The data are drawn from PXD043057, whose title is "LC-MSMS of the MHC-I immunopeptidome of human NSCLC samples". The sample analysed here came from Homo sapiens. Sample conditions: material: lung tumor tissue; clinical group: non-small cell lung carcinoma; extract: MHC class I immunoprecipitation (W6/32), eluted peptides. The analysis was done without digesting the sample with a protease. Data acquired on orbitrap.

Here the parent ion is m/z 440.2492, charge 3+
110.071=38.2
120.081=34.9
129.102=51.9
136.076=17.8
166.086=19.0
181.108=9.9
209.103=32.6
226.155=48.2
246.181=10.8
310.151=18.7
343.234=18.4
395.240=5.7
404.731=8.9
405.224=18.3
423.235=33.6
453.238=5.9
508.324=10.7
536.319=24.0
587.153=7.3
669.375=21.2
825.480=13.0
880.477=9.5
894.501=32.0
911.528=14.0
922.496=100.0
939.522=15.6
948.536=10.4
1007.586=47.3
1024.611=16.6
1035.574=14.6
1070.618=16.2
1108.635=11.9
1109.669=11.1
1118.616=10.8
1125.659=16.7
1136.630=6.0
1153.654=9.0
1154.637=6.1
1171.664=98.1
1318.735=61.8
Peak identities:
166.086,y1 +F
669.375,b5
825.480,b6 +R
939.522,b7 +N
1153.654,b9 +LT
404.731,b6-NH3++
922.496,b7-NH3
1035.574,b8-NH3
1136.630,b9-NH3
911.528,a7
1125.659,a9
1318.735,p
120.081,imm(F)
Proposed peptide: RRQLDRNLTF
Confidence: 90%
Other possibilities: n/a
Bonds covered: 4 of 9; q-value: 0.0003; Protein: NADPH oxidase 2 (CYBB, P04839); Location: 91-100; Neutral mass: 1317.726 Da; Residues whose order the peaks leave open: R1-D5, L8-T9